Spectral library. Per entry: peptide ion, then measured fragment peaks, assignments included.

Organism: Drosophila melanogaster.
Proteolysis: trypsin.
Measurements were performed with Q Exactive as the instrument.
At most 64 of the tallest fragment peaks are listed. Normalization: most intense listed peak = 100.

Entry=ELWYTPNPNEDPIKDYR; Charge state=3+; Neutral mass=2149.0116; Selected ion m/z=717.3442
# m/e, I (%), annotation
101.071, 11.6, 
102.055, 6.8, a1
120.081, 16.6, 
129.102, 8.0, 
132.081, 7.1, 
136.076, 43.8, immonium Y
159.092, 70.0, immonium W
175.119, 15.7, y1
178.087, 14.6, 
187.087, 10.9, 
197.129, 7.6, 
201.123, 11.4, 
212.103, 20.3, int PN
215.139, 32.0, a2
221.128, 7.6, 
225.124, 5.4, b2-H2O
229.118, 8.0, 
232.140, 7.6, 
243.133, 10.9, b2
265.119, 8.4, int YT
272.171, 6.8, 
293.113, 17.1, 
311.135, 7.1, 
321.107, 29.0, 
322.155, 8.5, 
338.182, 69.9, y2
345.226, 6.2, 
359.170, 12.3, 
377.183, 6.5, 
411.204, 14.3, b3-H2O
438.164, 5.6, 
456.174, 13.5, int PNED
461.220, 12.5, 
484.171, 7.0, 
517.272, 6.2, 
544.284, 22.5, 
585.316, 15.1, 
609.300, 7.5, 
613.214, 11.4, 
616.381, 21.7, 
645.353, 8.5, 
657.367, 23.9, 
667.265, 5.4, int PNPNED
680.826, 12.9, y11²⁺
705.331, 15.2, 
715.443, 15.4, 
737.416, 6.9, 
791.441, 38.1, y6
820.430, 41.8, 
844.483, 10.5, 
861.404, 8.2, y14²⁺
909.424, 6.3, 
931.517, 17.7, 
949.477, 21.0, 
988.540, 55.8, 
1059.580, 44.2, 
1112.534, 15.6, 
1187.626, 12.6, 
1246.609, 89.7, y10
1247.589, 11.4, 
1432.789, 33.5, 
1457.709, 100.0, y12
1459.717, 18.3, 
1558.747, 66.7, y13
END
How sure: 99%